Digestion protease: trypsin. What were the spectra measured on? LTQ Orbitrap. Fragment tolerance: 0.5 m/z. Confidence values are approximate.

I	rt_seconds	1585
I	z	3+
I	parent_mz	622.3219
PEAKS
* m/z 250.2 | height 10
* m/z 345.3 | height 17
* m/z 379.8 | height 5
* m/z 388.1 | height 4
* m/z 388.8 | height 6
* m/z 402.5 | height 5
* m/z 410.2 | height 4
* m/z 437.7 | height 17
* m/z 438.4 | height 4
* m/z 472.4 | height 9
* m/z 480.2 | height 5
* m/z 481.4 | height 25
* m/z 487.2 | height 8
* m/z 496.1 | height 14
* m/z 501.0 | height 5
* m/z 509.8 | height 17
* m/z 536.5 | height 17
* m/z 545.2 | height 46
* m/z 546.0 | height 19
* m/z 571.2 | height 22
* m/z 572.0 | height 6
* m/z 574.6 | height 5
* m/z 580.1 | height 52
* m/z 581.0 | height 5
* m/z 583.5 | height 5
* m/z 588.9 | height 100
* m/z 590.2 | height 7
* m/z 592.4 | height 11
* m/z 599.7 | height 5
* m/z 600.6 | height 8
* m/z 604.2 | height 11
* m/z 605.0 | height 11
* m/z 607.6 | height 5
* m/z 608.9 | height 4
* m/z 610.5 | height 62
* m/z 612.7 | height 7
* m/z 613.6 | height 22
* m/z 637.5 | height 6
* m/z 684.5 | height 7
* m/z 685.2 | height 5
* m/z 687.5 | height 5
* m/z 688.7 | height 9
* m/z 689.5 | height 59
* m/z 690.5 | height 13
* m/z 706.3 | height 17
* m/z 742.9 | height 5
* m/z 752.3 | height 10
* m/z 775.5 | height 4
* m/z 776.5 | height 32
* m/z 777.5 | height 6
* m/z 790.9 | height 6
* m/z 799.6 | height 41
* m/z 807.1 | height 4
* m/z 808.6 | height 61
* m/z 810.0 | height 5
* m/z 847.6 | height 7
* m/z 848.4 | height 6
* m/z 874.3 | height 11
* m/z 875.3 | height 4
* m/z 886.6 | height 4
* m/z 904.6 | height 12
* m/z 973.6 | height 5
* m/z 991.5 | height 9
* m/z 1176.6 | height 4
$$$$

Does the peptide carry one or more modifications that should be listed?
Yes, a heavy SILAC label on K19.

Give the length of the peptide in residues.
The peptide has 19 residues.

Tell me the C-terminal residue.
That is lysine (K).

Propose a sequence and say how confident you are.
VNHEPEPASGASPGATIPK(+6)
Assignment confidence: almost certain

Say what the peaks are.
| m/z | ion |
|---|---|
| 250.2 | y_2 |
| 345.3 | y_3-H2O or y_7^2 |
| 388.8 | y_8^2 |
| 437.7 | b_8^2 |
| 472.4 | b_9-H2O^2 |
| 480.2 | b_4 |
| 481.4 | b_9^2 |
| 496.1 | y_11^2 |
| 509.8 | b_10^2 |
| 536.5 | b_11-H2O^2 |
| 545.2 | b_11^2 |
| 580.1 | y_13^2 or b_12-H2O^2 |
| 588.9 | b_12^2 |
| 592.4 | y_6 |
| 637.5 | b_13^2 |
| 689.5 | y_7 |
| 690.5 | y_7 isotope |
| 706.3 | b_6 |
| 752.3 | b_16^2 |
| 776.5 | y_8 |
| 777.5 | y_8 isotope |
| 799.6 | b_17-H2O^2 |
| 808.6 | b_17^2 |
| 847.6 | y_9 |
| 874.3 | b_8 |
| 875.3 | b_8 isotope |
| 904.6 | y_10 |
| 991.5 | y_11 |
| 1176.6 | b_12 |

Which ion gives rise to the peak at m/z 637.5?
Ion: b_13^2. m/z: 637.5. Corresponds to the first 13 residues (VNHEPEPASGASP), charge 2+.